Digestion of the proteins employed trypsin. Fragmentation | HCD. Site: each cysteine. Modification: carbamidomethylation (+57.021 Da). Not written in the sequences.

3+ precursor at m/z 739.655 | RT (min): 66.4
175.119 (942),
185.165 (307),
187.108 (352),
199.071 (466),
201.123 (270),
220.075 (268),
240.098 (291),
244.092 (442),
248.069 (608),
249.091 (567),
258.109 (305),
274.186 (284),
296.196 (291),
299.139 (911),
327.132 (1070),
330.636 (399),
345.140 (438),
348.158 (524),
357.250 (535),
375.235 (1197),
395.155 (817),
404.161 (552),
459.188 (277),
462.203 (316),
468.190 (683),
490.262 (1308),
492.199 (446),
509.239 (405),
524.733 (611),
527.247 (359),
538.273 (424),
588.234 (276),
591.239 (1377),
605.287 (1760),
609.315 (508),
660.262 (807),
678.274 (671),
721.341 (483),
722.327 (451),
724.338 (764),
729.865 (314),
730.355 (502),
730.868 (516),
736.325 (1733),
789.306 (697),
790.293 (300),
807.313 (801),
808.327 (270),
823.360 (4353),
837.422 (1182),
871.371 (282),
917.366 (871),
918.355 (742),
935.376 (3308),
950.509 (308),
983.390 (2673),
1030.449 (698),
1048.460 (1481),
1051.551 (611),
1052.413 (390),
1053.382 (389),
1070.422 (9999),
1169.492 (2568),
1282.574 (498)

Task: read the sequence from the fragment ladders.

For precursor m/z 739.655 and charge 3+: neutral mass 2215.943 Da.

The y series is read from the C-terminus and starts from water plus a proton (19.018):
y1 175.119: +156.101 = R
y2 274.186: +99.067 = V
y3 375.235: +101.049 = T
y4 490.262: +115.027 = D
y5 605.287: +115.025 = D
y6 736.325: +131.038 = M
y7 823.360: +87.035 = S
y8 983.390: +160.030 = C(+57.02)
y9 1070.422: +87.032 = S
y10 1169.492: +99.070 = V
y11 1282.574: +113.082 = L/I
Interval from the last y ion to the full peptide (MH+): 934.38 = residues left unassigned

In the b series, reading runs from the N-terminus and begins at a proton (1.007):
b2 249.091: +248.084 = a gap that could be M(+15.99) + T
b3 348.158: +99.067 = V
b4 462.203: +114.045 = N
b5 591.239: +129.036 = E
b6 678.274: +87.035 = S
b7 807.313: +129.039 = E
b8 935.376: +128.063 = Q
b9 1048.460: +113.084 = L/I

These steps get as far as (248.084 Da)VNESEQLVSCSMDDTVR, leaving the gaps open. L stands for leucine or isoleucine, which have the same mass.

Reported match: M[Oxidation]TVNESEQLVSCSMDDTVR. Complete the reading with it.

- M[Oxidation]T: calculated 248.083, observed 248.084
Calculated mass 2215.940 Da; observed 2215.943 Da.

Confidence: high, 99%
Interpreted peaks:
* 175.119 = y1
* 274.186 = y2
* 375.235 = y3
* 490.262 = y4
* 605.287 = y5
* 736.325 = y6
* 823.360 = y7
* 983.390 = y8
* 492.199 = y8 2+
* 1070.422 = y9
* 1169.492 = y10
* 1282.574 = y11
* 249.091 = b2
* 348.158 = b3
* 462.203 = b4
* 591.239 = b5
* 678.274 = b6
* 807.313 = b7
* 935.376 = b8
* 1048.460 = b9
* 1052.413 = y9-H2O
* 527.247 = b5-CH4SO
* 660.262 = b6-H2O
* 789.306 = b7-H2O
* 790.293 = b7-NH3
* 917.366 = b8-H2O
* 918.355 = b8-NH3
* 1030.449 = b9-H2O
* 187.108 = internal-VS
* 201.123 = internal-TV
* 220.075 = internal-SC-CO
* 240.098 = internal-EQ-H2O
* 244.092 = internal-NE
* 248.069 = internal-SC
* 258.109 = internal-EQ
* 345.140 = internal-SEQ